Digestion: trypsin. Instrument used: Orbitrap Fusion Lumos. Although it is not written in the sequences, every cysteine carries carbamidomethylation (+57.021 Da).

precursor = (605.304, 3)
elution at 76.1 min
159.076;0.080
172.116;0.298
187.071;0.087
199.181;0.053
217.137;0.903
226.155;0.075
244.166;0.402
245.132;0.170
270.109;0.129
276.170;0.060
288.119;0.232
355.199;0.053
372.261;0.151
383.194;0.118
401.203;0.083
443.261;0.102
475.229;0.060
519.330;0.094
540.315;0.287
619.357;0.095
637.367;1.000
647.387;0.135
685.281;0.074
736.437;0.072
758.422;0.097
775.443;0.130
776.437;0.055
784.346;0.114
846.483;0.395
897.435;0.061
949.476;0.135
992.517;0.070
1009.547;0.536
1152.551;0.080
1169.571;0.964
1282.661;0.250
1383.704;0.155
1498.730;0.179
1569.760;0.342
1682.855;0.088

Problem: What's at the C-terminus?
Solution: It is lysine (K).

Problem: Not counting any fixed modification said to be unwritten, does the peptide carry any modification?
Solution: None.

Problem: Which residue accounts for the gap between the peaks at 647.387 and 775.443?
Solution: For a gap of 128.056, the match is glutamine (Q), with residue mass 128.059.

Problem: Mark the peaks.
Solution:
internal AD-CO	159.076
internal AD	187.071
a2	217.137
y2-H2O	226.155
y2	244.166
b2	245.132
internal ADT-H2O	270.109
internal FK	276.170
internal ADT	288.119
y3	372.261
internal LADT	401.203
internal AQQF	475.229
y4	519.330
y5	647.387
y6-NH3	758.422
y6	775.443
y7	846.483
y8-NH3	992.517
y8	1009.547
y9-NH3	1152.551
y9	1169.571
y10	1282.661
y11	1383.704
y12	1498.730
y13	1569.760
y14	1682.855

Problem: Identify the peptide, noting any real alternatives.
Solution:
1. MLADTLCYAQQFKPK, probability 0.99

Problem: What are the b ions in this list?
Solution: b2.

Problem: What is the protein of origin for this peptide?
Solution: Cytosol aminopeptidase (g.22071, A0A1B6F9Z0, Cuerna arida), residues 390 to 404; it is shared, with other genes numbering 2.

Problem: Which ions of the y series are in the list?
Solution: y2, y3, y4, y5, y6, y7, y8, y9, y10, y11, y12, y13 and y14.